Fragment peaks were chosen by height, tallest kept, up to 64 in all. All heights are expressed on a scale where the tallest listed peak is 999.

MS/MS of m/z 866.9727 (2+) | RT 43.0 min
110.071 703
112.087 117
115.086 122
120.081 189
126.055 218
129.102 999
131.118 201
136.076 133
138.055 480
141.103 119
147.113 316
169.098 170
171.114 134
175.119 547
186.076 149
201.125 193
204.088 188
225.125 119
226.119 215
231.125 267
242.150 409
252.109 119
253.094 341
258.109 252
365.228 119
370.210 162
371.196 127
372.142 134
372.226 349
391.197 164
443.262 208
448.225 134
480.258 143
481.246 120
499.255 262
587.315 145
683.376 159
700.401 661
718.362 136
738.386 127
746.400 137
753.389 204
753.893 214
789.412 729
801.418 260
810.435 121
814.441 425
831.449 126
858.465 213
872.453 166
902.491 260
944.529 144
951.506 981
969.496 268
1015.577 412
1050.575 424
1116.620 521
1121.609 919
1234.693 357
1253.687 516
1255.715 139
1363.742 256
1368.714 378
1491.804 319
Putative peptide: VKHDHTLIPTVMWR, 0.99
Monoisotopic mass: 1731.9243 Da
Error: +3.8 ppm
Explained intensity: 30%
Cleavages seen: 8 of 13
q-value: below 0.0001
Source protein: Neuronal cell adhesion molecule (NRCAM, A0A5F9DCZ1)
Neutral mass: 1731.931 Da
Stretches of unproven order: V1-K2, P9-W13
Marked peaks:
110.071 703 imm. H
112.087 117 imm. R-17
115.086 122 ?
120.081 189 ?
126.055 218 ?
129.102 999 ?
131.118 201 ?
136.076 133 ?
138.055 480 ?
141.103 119 ?
147.113 316 ?
169.098 170 ?
171.114 134 ?
175.119 547 y1
186.076 149 ?
201.125 193 ?
204.088 188 ?
225.125 119 ?
226.119 215 ?
231.125 267 ?
242.150 409 ?
252.109 119 ?
253.094 341 ?
258.109 252 ?
365.228 119 b3
370.210 162 ?
371.196 127 ?
372.142 134 ?
372.226 349 ?
391.197 164 ?
443.262 208 ?
448.225 134 ?
480.258 143 b4
481.246 120 ?
499.255 262 ?
587.315 145 ?
683.376 159 ?
700.401 661 ?
718.362 136 b6
738.386 127 ?
746.400 137 ?
753.389 204 y12^2
753.893 214 y12^2 13C
789.412 729 y6
801.418 260 ?
810.435 121 ?
814.441 425 ?
831.449 126 b7
858.465 213 precursor-17^2
872.453 166 ?
902.491 260 y7
944.529 144 b8
951.506 981 ?
969.496 268 ?
1015.577 412 y8
1050.575 424 ?
1116.620 521 y9
1121.609 919 ?
1234.693 357 ?
1253.687 516 y10
1255.715 139 ?
1363.742 256 ?
1368.714 378 y11
1491.804 319 ?

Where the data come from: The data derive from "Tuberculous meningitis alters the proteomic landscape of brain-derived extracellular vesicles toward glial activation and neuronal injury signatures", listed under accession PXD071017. Source organism: Oryctolagus cuniculus. The sample: material: brain-derived extracellular vesicles. Proteins were digested with trypsin. Measurements were performed with Orbitrap Exploris 240 as the instrument.